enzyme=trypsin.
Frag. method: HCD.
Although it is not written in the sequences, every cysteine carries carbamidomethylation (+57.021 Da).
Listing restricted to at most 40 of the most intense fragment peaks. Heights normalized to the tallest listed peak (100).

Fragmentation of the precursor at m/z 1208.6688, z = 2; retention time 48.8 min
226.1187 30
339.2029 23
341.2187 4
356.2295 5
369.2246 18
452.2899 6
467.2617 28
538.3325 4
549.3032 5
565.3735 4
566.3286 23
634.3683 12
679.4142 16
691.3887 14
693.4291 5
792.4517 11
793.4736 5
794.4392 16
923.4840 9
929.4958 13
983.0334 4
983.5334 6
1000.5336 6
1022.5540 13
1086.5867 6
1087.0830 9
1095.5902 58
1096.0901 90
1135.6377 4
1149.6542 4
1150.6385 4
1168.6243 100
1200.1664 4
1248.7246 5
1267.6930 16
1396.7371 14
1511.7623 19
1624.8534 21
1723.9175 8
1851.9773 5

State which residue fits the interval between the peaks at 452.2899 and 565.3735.
The difference is 113.0836, which corresponds to leucine or isoleucine (L/I), residue mass 113.0841.

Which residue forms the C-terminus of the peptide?
Arginine, i.e. R.

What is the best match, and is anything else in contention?
LIPQLQVLDEVPAAHTGPPAPPR, probability 99%

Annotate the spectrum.
- 369.22: y3
- 634.37: y6
- 691.39: y7
- 929.50: y9
- 1000.53: y10
- 1168.62: y12
- 1267.69: y13
- 1396.74: y14
- 1511.76: y15
- 1624.85: y16
- 1723.92: y17
- 1851.98: y18
- 983.03: y19++
- 1095.59: y21++
- 452.29: b4
- 565.37: b5
- 693.43: b6
- 1149.65: b10
- 1248.72: b11
- 1086.59: y21-H2O++
- 1087.08: y21-NH3++
- 1200.17: precursor-NH3++
- 226.12: int. PQ
- 339.20: int. IPQ
- 341.22: int. LQV
- 467.26: int. PQLQ
- 566.33: int. PQLQV
- 679.41: int. PQLQVL
- 983.53: y19++ isotope
- 1096.09: y21++ isotope

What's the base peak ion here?
m/z 1168.6243 is y12: the last 12 residues (PAAHTGPPAPPR), charge 1+.

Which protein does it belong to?
Leucine-rich repeat-containing protein 56 (LRRC56, Q8IYG6), residues 222 to 244.

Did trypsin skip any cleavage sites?
There are none.